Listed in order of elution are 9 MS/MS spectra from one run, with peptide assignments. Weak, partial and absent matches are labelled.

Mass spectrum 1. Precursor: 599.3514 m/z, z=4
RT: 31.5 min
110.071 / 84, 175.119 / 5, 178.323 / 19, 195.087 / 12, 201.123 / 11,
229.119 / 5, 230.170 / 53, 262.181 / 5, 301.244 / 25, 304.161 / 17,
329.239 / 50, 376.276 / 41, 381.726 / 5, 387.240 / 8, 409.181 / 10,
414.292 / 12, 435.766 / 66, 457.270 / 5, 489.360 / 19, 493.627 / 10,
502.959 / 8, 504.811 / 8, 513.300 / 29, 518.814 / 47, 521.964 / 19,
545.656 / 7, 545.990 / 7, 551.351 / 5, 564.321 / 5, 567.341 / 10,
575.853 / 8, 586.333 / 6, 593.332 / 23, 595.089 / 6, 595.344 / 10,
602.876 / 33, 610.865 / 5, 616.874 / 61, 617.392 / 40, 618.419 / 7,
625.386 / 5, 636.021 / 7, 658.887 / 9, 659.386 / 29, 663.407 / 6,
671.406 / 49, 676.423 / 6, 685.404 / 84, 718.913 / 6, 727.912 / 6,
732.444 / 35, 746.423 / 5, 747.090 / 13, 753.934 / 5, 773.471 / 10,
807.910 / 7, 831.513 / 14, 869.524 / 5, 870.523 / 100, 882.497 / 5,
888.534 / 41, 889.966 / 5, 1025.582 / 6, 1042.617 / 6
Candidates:
  (tmt)-GATYGK(tmt)PVHHGVN(deam)QLK(tmt) (medium)
  (tmt)-GATYGK(tmt)PVHHGVNQ(deam)LK(tmt) (very low)
Localization is not certain.
Matched peaks (first sequence): 110.071 = imm H; 195.087 = internal HG; 230.170 = tag ion; 376.276 = y1; 409.181 = internal HGVN(deam); 457.270 = b9(3+); 489.360 = y2; 502.959 = b10(3+); 513.300 = y7(2+); 518.814 = b6(2+); 521.964 = b11(3+); 567.341 = b7(2+); 593.332 = b13(3+); 595.089 = precursor-NH3(4+); 595.344 = precursor-NH3(4+) M+1; 616.874 = b8(2+); 636.021 = b14(3+); 685.404 = b9(2+); 732.444 = y4; 753.934 = b10(2+); 831.513 = y5; 888.534 = y6; 1025.582 = y7

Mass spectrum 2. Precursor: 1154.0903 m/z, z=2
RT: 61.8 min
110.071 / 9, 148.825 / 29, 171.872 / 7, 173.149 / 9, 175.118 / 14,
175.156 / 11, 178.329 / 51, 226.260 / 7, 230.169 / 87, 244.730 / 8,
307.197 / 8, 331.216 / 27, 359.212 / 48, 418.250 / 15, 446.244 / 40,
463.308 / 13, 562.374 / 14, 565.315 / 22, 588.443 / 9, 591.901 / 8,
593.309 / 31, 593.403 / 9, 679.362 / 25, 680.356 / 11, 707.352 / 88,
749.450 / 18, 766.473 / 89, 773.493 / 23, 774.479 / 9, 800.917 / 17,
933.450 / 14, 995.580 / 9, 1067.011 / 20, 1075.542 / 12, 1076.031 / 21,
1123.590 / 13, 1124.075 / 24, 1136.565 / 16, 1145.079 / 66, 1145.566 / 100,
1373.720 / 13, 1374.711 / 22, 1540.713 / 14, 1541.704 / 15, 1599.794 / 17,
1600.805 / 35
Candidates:
  (tmt)-ESFNPESYELDK(tmt)SFR at M+1 (high)
Matched peaks: 175.118 = y1; 230.169 = tag ion; 331.216 = a1; 359.212 = b1; 418.250 = a2; 446.244 = b2; 565.315 = a3; 593.309 = b3; 679.362 = a4; 707.352 = b4; 749.450 = y4-NH3; 766.473 = y4; 933.450 = b6; 1145.079 = precursor-NH3(2+); 1373.720 = y9; 1540.713 = b11; 1541.704 = b11 M+1; 1599.794 = y11; 1600.805 = y11 M+1

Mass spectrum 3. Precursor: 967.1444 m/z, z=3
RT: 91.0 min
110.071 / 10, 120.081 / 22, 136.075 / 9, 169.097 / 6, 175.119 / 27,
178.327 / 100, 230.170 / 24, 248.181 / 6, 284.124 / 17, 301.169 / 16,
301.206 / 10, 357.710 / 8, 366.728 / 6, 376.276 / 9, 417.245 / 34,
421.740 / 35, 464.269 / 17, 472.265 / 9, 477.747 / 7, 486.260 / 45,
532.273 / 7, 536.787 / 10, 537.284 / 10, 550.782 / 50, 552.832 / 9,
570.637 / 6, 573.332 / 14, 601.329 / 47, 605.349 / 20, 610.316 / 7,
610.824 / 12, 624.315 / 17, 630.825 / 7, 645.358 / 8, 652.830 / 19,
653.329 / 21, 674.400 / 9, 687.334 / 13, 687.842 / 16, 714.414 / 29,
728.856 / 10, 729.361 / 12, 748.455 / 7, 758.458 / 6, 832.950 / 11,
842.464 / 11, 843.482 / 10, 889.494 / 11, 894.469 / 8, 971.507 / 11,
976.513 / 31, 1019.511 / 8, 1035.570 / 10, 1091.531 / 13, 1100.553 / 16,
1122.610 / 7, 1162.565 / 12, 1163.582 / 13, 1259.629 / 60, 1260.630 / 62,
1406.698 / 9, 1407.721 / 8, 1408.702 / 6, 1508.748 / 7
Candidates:
  (tmt)-AYHLQEEFGSTFPADSMLLDLER at M+1 (high)
Matched peaks: 110.071 = imm H; 120.081 = imm F; 136.075 = imm Y; 169.097 = internal PA; 175.119 = y1; 230.170 = tag ion; 284.124 = internal PAD; 301.169 = b3(2+); 301.206 = b1; 357.710 = b4(2+); 417.245 = y3; 421.740 = b5(2+); 464.269 = b2; 477.747 = b6-NH3(2+); 486.260 = b6(2+); 532.273 = y4; 550.782 = b7(2+); 573.332 = a3; 601.329 = b3; 624.315 = b8(2+); 645.358 = y5; 652.830 = b9(2+); 653.329 = b9(2+) M+1; 687.334 = b10-H2O(2+); 714.414 = b4; 842.464 = b5; 971.507 = b6; 976.513 = y8; 1091.531 = y9; 1100.553 = b7; 1162.565 = y10; 1259.629 = y11; 1260.630 = y11 M+1; 1406.698 = y12

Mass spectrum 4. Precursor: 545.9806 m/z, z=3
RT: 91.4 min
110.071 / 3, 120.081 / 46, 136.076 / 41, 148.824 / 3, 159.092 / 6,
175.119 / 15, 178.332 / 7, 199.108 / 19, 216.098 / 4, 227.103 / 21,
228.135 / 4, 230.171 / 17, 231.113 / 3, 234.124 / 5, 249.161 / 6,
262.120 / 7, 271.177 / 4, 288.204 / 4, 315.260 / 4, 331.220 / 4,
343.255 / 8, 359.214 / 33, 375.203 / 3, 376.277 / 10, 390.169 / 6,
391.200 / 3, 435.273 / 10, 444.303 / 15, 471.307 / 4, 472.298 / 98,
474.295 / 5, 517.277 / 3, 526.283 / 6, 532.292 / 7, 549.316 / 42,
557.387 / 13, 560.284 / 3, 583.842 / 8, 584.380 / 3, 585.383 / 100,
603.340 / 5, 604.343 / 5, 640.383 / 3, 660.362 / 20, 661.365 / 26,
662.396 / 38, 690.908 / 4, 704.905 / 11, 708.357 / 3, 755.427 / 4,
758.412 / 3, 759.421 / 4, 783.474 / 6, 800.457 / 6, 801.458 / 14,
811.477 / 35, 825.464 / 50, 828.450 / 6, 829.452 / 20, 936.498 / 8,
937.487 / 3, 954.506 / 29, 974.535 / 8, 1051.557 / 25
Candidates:
  (tmt)-ELIPEYLNFIR (high)
Matched peaks: 120.081 = imm F; 136.076 = imm Y; 175.119 = y1; 199.108 = internal PE-CO; 227.103 = internal PE; 228.135 = internal LN; 230.171 = tag ion; 234.124 = internal NF-CO; 262.120 = internal NF; 271.177 = y2-NH3; 288.204 = y2; 331.220 = a1; 359.214 = b1; 375.203 = internal LNF; 390.169 = internal PEY; 391.200 = internal YLN; 435.273 = y3; 444.303 = a2; 472.298 = b2; 517.277 = y8-H2O(2+); 526.283 = y8(2+); 532.292 = y4-NH3; 549.316 = y4; 557.387 = a3; 585.383 = b3; 662.396 = y5; 811.477 = b5; 825.464 = y6; 936.498 = y7-H2O; 937.487 = y7-NH3; 954.506 = y7; 974.535 = b6; 1051.557 = y8

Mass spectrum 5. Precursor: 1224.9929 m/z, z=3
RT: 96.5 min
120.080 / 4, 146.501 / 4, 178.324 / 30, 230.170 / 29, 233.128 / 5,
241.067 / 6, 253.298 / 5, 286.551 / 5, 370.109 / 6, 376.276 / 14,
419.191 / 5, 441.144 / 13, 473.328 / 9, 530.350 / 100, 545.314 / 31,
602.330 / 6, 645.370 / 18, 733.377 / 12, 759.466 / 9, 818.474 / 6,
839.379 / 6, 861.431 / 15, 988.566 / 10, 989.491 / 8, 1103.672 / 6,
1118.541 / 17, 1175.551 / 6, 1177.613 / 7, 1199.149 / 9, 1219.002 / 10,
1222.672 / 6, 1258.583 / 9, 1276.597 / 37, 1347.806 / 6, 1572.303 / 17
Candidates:
  (tmt)-TVDGMQQEGTPYTGILYAGIMLTK(tmt)N(deam)GPK(tmt) at M+1 (fairly high)
Matched peaks: 230.170 = tag ion; 376.276 = y1; 419.191 = internal GTPY; 473.328 = y2; 530.350 = y3; 545.314 = b3; 602.330 = b4; 645.370 = y4; 733.377 = b5; 759.466 = y10(2+); 861.431 = b6; 989.491 = b7; 1103.672 = y6; 1118.541 = b8; 1175.551 = b9; 1219.002 = precursor-NH3(3+); 1258.583 = b10-H2O; 1276.597 = b10; 1347.806 = y8

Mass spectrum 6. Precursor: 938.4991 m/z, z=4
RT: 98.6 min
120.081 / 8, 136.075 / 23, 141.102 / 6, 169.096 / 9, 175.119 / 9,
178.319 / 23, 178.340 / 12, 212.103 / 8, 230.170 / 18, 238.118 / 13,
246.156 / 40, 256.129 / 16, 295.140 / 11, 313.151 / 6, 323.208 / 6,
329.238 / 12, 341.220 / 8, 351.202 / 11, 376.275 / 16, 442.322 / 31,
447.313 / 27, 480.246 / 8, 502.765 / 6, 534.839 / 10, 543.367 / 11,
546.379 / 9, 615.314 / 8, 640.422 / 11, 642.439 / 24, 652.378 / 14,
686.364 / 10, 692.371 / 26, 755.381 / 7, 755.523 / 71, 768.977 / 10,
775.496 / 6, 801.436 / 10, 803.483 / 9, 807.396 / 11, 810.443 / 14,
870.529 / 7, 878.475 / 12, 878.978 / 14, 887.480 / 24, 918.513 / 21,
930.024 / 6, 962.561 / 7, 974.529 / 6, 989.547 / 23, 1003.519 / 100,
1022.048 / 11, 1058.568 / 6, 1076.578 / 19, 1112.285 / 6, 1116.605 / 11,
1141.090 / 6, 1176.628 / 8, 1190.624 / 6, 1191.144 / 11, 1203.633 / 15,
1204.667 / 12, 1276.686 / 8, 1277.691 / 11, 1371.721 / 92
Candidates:
  VLPTYDASK(tmt)VTASGPGLSSYGVPASLPVDFAIDAR (fairly high)
Matched peaks: 120.081 = imm F; 136.075 = imm Y; 141.102 = internal PA-CO; 169.096 = internal PA; 175.119 = y1; 212.103 = internal GPG; 230.170 = tag ion; 238.118 = internal PAS-H2O; 246.156 = y2; 256.129 = internal PAS; 313.151 = internal ASGP; 652.378 = b10(2+); 686.364 = y13(2+); 692.371 = y6; 801.436 = b14-H2O(2+); 807.396 = y7; 810.443 = b14(2+); 878.475 = b16-H2O(2+); 878.978 = b16-H2O(2+) M+1; 887.480 = b16(2+); 1003.519 = y9; 1022.048 = b19-H2O(2+); 1116.605 = y10; 1141.090 = b21(2+); 1190.624 = b22(2+); 1203.633 = y11; 1204.667 = b9; 1371.721 = y13

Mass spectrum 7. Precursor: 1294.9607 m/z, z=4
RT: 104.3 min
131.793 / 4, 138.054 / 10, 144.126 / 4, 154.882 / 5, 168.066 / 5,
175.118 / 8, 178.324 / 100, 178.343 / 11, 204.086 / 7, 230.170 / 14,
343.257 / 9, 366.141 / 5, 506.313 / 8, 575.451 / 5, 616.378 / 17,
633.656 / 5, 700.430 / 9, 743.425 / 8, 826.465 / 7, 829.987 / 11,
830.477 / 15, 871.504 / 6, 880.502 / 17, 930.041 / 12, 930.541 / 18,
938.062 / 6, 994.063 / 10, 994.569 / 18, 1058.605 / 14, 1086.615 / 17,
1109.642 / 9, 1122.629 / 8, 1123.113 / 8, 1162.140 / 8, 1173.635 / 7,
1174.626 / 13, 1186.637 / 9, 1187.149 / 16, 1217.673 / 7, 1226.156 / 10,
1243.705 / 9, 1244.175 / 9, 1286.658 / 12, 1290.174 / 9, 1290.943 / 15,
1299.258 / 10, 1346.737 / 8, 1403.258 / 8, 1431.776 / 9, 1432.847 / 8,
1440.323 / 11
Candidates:
  (tmt)-LLQLK(tmt)SEEMQTVQQEQLLQETQALQQSFLSEK(tmt)DSLLQR at M+1 (medium)
Matched peaks: 175.118 = y1; 230.170 = tag ion; 343.257 = b1; 616.378 = y5; 700.430 = b8(2+); 826.465 = y12(2+); 829.987 = b10(2+); 871.504 = b11-H2O(2+); 880.502 = b11(2+); 930.041 = b12(2+); 930.541 = b12(2+) M+1; 994.063 = b13(2+); 994.569 = b13(2+) M+1; 1122.629 = b15(2+); 1186.637 = b16(2+); 1187.149 = b16(2+) M+1

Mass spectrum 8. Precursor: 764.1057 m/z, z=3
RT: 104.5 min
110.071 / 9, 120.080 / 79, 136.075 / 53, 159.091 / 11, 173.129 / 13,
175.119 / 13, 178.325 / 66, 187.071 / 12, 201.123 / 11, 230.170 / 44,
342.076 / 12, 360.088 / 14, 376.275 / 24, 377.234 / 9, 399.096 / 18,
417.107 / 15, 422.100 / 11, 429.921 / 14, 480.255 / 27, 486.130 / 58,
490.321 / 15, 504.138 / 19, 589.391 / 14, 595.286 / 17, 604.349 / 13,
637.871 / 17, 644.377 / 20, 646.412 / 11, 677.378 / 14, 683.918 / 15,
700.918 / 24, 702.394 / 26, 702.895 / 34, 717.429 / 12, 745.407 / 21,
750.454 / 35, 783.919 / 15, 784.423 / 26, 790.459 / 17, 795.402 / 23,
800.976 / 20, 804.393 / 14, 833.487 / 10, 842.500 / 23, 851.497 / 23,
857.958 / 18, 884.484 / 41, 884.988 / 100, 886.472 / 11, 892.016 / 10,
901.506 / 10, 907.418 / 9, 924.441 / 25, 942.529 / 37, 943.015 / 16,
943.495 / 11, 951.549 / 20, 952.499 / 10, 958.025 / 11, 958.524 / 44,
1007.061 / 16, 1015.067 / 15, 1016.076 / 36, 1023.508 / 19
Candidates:
  (tmt)-TLWN(deam)GQK(tmt)LVTTVTEIAG (fairly high)
Matched peaks: 159.091 = imm W; 230.170 = tag ion; 644.377 = b7(2+); 700.918 = b8(2+); 745.407 = b4; 750.454 = b9(2+); 784.423 = b5-H2O; 800.976 = b10(2+); 842.500 = b11-H2O(2+); 851.497 = b11(2+); 892.016 = b12-H2O(2+); 951.549 = b13(2+); 1007.061 = b14-H2O(2+); 1016.076 = b14(2+)

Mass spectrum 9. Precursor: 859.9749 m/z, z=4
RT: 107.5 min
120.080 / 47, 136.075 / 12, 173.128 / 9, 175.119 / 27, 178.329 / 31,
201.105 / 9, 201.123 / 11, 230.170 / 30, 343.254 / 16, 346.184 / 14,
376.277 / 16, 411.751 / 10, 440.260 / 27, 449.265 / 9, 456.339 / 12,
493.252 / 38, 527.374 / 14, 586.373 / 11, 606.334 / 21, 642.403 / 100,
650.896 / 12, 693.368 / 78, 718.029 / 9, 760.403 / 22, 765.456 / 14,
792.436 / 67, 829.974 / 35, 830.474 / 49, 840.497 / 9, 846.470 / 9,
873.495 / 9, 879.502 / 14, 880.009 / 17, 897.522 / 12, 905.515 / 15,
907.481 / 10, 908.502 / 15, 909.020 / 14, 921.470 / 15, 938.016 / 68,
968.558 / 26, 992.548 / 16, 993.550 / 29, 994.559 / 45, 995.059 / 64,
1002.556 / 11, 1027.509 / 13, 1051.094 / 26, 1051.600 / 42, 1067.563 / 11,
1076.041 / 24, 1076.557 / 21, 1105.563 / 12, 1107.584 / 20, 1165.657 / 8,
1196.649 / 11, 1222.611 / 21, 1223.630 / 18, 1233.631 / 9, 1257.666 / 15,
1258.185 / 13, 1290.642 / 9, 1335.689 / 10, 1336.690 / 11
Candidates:
  (tmt)-LLADPTGAFGK(tmt)ETDLLLDDSLVSIFGNR at M+1 (high)
Matched peaks: 120.080 = imm F; 173.128 = internal SL-CO; 175.119 = y1; 201.123 = internal SL; 230.170 = tag ion; 343.254 = b1; 346.184 = y3; 456.339 = b2; 493.252 = y4; 527.374 = b3; 606.334 = y5; 642.403 = b4; 693.368 = y6; 765.456 = b11(2+); 792.436 = y7; 829.974 = b12(2+); 830.474 = b12(2+) M+1; 840.497 = b6; 879.502 = b7-H2O; 897.522 = b7; 905.515 = y8; 938.016 = b14(2+); 968.558 = b8; 992.548 = y9; 993.550 = y9 M+1; 994.559 = b15(2+); 995.059 = b15(2+) M+1; 1051.094 = b16(2+); 1051.600 = b16(2+) M+1; 1107.584 = y10; 1222.611 = y11; 1257.666 = b20-NH3(2+); 1335.689 = y12; 1336.690 = y12 M+1

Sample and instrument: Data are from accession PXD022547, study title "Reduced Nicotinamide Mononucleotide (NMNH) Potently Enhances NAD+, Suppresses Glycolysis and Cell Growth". The sample derives from Homo sapiens. Digested with trypsin. Mass spectrometer: Orbitrap Fusion Lumos. Fragmentation method: HCD.